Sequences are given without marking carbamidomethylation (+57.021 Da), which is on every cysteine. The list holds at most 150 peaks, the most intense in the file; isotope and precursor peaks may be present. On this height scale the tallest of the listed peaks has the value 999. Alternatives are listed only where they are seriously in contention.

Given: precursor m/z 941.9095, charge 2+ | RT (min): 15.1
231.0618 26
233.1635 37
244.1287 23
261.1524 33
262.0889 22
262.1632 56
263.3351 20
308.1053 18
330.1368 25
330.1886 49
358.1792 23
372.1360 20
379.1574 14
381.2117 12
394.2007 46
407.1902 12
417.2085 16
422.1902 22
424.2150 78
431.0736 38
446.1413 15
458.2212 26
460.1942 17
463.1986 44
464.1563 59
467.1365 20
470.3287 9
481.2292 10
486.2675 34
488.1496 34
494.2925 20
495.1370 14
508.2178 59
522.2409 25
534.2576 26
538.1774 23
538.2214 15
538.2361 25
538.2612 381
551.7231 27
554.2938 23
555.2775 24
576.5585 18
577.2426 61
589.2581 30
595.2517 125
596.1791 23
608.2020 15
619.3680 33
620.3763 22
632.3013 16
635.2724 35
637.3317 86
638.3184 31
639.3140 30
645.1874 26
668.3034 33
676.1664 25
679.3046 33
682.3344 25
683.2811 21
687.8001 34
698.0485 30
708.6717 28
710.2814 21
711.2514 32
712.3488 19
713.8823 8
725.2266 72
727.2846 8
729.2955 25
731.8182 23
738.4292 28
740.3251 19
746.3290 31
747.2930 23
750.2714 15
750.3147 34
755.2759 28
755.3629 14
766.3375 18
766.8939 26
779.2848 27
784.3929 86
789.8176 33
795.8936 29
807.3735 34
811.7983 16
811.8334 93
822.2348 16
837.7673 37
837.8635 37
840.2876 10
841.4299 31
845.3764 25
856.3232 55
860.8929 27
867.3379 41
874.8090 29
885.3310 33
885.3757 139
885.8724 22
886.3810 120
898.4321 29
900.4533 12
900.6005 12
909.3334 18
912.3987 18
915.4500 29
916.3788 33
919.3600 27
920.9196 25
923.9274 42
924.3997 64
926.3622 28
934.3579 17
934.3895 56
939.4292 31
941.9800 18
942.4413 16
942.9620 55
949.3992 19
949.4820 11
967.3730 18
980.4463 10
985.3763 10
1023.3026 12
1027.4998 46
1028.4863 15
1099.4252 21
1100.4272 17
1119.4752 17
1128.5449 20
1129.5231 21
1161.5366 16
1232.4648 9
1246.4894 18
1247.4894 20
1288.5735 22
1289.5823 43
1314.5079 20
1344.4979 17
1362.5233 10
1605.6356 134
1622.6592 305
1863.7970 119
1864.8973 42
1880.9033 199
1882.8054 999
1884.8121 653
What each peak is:
y2	261.1524
y3	424.2150
y4	538.2612
y5	637.3317
y6	784.3929
y7	898.4321
y8	1027.4998
y9	1128.5449
y10	1288.5735
y12²⁺	731.8182
y13²⁺	811.8334
y14²⁺	885.3757
b4	508.2178
b5	595.2517
b6	755.2759
b7	856.3232
b8	985.3763
b9	1099.4252
b10	1246.4894
b13	1622.6592
y2-NH3	244.1287
y3-NH3	407.1902
y11-H2O²⁺	679.3046
b5-H2O	577.2426
b8-H2O	967.3730
b13-NH3	1605.6356
a2	233.1635
a6	727.2846
parent	1882.8054
y14²⁺ M+1	885.8724
b9 M+1	1100.4272
b10 M+1	1247.4894
Match: IFCSSCTENFVNYNK - secure, 99%
Molecular formula: C81H119N21O27S2
Bond coverage: 13 of 14
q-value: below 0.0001
Protein match: E3 ubiquitin-protein ligase PIB1 (PIB1, Q06651)
Taxon: Saccharomyces cerevisiae

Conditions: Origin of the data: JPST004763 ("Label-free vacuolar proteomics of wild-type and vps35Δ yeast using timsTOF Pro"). The sample analysed here came from Saccharomyces cerevisiae. Conditions of this sample: strain: BY4741; material: isolated vacuoles; genotype: vps35 deletion; time: stationary phase. The peptides come from proteins digested with trypsin. Recorded on timsTOF Pro.